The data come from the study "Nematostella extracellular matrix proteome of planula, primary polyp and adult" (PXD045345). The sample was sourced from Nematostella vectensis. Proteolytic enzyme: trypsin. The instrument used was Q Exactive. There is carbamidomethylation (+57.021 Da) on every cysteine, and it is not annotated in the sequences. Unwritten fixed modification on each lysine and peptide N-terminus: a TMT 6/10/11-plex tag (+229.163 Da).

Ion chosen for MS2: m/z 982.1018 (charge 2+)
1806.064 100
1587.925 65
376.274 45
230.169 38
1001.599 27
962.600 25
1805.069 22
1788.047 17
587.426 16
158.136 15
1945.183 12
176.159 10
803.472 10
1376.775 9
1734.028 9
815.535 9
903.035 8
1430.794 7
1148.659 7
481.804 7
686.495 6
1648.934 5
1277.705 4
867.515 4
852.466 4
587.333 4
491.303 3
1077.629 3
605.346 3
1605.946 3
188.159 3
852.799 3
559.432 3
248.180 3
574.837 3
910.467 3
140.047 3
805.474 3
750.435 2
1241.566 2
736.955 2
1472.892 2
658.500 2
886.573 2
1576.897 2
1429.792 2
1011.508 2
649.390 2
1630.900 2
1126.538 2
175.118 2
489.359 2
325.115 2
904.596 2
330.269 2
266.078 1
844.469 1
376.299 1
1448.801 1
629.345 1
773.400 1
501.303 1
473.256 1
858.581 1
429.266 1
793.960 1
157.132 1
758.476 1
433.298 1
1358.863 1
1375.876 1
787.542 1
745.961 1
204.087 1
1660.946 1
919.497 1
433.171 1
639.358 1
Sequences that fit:
1) KVEADKNDK - high, 99%
Mods: only the fixed ones
Monoisotopic mass: 1962.1921 Da
Precursor error: -1.6 ppm
Intensity explained: 50%
Backbone bonds with an ion: 8 of 8
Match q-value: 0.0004
Assignments: b8 = 1587.93, y1 = 376.27, whole tag = 230.17, b5 = 1001.60, y4 = 962.60, b1 = 587.43, y8 = 1376.78, b3 = 815.54, y6 = 1148.66, y4++ = 481.80, b2 = 686.50, y7 = 1277.71, y3-H2O = 587.33, y2 = 491.30, y5 = 1077.63, y3 = 605.35, a1 = 559.43, y6++ = 574.84, b7++ = 736.96, b7 = 1472.89, a2 = 658.50, b4 = 886.57, b5++ = 501.30, a4 = 858.58, b6 = 1358.86, a3 = 787.54, y7++ = 639.36